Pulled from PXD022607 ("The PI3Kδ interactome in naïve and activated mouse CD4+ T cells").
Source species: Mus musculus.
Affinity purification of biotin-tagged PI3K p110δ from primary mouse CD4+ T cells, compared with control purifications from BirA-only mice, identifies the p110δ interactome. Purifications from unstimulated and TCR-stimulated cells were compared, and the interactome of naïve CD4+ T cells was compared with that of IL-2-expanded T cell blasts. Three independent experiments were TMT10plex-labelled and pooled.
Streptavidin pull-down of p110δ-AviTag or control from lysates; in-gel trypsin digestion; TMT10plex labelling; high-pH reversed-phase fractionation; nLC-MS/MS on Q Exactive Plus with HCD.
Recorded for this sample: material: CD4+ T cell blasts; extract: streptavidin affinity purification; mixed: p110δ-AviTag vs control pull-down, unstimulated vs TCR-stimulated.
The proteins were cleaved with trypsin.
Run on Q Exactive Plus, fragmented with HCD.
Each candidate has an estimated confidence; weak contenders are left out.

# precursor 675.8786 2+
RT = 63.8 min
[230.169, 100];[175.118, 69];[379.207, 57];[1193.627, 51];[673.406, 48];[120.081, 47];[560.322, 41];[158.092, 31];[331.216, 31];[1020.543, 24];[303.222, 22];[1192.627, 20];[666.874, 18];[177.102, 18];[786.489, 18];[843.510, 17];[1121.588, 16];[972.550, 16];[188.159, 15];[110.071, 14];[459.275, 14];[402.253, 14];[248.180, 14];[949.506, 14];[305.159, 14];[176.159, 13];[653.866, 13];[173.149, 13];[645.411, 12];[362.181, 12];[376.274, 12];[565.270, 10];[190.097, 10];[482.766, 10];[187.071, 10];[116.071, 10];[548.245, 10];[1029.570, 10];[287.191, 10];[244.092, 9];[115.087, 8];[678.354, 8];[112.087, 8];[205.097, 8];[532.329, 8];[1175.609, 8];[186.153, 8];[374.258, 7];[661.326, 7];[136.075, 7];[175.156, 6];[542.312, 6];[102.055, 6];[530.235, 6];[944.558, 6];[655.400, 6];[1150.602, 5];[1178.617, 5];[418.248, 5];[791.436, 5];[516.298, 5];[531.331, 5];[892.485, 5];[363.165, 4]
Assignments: 175.118 (y(1)) | 379.207 (y(3)) | 565.270 (y(5)) | 678.354 (y(6)) | 791.436 (y(7)) | 892.485 (y(8)) | 949.506 (y(9)) | 1020.543 (y(10)) | 331.216 (b(1)) | 402.253 (b(2)) | 459.275 (b(3)) | 560.322 (b(4)) | 673.406 (b(5)) | 786.489 (b(6)) | 843.510 (b(7)) | 972.550 (b(8)) | 1029.570 (b(9)) | 158.092 (y(1)-NH3) | 305.159 (y(2)-NH3) | 362.181 (y(3)-NH3) | 548.245 (y(5)-NH3) | 661.326 (y(6)-NH3) | 542.312 (b(4)-H2O) | 655.400 (b(5)-H2O) | 303.222 (a(1)) | 374.258 (a(2)) | 532.329 (a(4)) | 645.411 (a(5)) | 944.558 (a(8)) | 666.874 (parent-H2O 2+) | 177.102 (int(GF-CO)) | 187.071 (int(GE)) | 205.097 (int(GF)) | 244.092 (int(GEG)) | 102.055 (Imm-E) | 112.087 (Imm-R-NH3) | 120.081 (Imm-F) | 230.169 (intact tag)
Candidates:
1) (+229.16)-TAGTLLGEGFR (0.99)
Chemical formula: C57[13C]4H100N15[15N]O18
Theoretical neutral mass: 1349.7506 Da
Matched intensity: 72%
Bond coverage: 10 of 10
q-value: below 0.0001
Protein: ATPase family AAA domain-containing protein 3A (Atad3a, Q925I1)
Residues: 227-237
Protein's organism: Mus musculus
Neutral mass: 1349.743 Da